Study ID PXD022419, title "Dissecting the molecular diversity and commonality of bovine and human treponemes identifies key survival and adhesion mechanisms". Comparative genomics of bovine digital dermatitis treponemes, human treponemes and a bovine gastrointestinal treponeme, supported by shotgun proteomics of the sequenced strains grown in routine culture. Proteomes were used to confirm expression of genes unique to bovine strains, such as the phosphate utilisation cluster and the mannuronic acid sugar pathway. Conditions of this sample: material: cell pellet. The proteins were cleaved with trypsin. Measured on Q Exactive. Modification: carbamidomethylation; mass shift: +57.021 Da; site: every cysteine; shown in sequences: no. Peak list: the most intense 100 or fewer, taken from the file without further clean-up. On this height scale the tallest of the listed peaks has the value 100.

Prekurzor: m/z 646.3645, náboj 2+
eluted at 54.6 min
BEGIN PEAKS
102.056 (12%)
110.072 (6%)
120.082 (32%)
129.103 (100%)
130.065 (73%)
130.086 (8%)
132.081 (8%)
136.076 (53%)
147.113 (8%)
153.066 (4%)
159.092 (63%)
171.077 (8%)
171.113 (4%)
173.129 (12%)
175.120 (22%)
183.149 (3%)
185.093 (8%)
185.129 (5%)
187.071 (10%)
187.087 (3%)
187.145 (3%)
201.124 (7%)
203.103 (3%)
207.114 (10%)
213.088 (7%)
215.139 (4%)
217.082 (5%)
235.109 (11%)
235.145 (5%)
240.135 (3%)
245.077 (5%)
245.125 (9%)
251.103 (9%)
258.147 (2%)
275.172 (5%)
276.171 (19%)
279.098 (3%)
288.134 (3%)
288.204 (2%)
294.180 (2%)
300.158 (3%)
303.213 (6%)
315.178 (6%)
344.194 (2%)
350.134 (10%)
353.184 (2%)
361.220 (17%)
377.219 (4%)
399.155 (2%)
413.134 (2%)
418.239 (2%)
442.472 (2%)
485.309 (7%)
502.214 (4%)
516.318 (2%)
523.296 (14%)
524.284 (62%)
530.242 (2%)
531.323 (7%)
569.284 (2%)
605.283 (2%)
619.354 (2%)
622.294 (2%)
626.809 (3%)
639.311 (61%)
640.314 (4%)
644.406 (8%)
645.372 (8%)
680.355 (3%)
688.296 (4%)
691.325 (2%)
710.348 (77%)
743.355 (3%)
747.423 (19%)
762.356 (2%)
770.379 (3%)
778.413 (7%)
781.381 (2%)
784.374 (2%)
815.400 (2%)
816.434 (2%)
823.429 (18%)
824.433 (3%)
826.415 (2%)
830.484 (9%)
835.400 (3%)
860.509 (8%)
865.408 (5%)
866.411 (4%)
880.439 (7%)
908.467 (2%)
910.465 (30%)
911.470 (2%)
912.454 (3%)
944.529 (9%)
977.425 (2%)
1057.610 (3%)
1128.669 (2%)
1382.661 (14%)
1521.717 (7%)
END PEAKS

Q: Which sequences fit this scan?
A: YALNWLIDRK
P(correct): 0.99

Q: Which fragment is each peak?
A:
y1: 147.113
y2: 303.213
y3: 418.239
y4: 531.323
y5: 644.406
y6: 830.484
y7: 944.529
y8: 1057.610
b2: 235.109
y1-H2O: 129.103
y1-NH3: 130.086
a2: 207.114
immonium Y: 136.076
immonium W: 159.092
Probable second peptide in the scan: FKTTSSEVKEDEWTSLADYVSR/4 at m/z 645.32, with y1 175.120, b2 276.171, y3 361.220, b3 377.219, y4 524.284, y5 639.311, y6 710.348, y7 823.429, b8 880.439, y8 910.465